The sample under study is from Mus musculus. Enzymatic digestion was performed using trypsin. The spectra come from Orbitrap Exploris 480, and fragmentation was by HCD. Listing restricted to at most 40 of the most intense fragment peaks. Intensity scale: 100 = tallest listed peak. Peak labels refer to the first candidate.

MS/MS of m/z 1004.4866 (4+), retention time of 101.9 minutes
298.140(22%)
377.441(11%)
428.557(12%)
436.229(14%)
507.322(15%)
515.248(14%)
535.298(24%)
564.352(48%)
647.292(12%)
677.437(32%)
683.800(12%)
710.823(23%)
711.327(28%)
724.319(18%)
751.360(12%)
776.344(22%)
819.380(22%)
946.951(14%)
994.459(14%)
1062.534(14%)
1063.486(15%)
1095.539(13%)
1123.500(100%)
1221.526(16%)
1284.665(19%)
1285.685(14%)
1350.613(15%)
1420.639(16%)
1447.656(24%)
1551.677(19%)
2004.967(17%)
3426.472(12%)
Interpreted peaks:
647.29 y6
819.38 y8
1221.53 y12
724.32 y14(2+)
1062.53 y21(2+)
436.23 b4
535.30 b5
994.46 b10
1123.50 b11
1420.64 b14
710.82 b14(2+)
1551.68 b15
776.34 b15(2+)
2004.97 b19
1284.67 b25(2+)
298.14 int. PEA
711.33 b14(2+) M+1
Best hit: AQVHVSEEGGEPEAMLQVLGPKPALPEGTEDTAKEDAAN [0.90]
Mods: none
Calculated monoisotopic mass: 4013.9164 Da
Error: +0.2 ppm
Matched intensity: 60%
Cleavages seen: 12 of 38
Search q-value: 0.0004
Protein: Gelsolin (Gsn, P13020)
Position in protein: 254-292
Precursor neutral mass: 4013.917 Da
Residues whose order the peaks leave open: A1-H4, S6-G10, P12-A14, L16-V18, G20-L25, P26-E27, G28-D31, T32-A33, K34-N39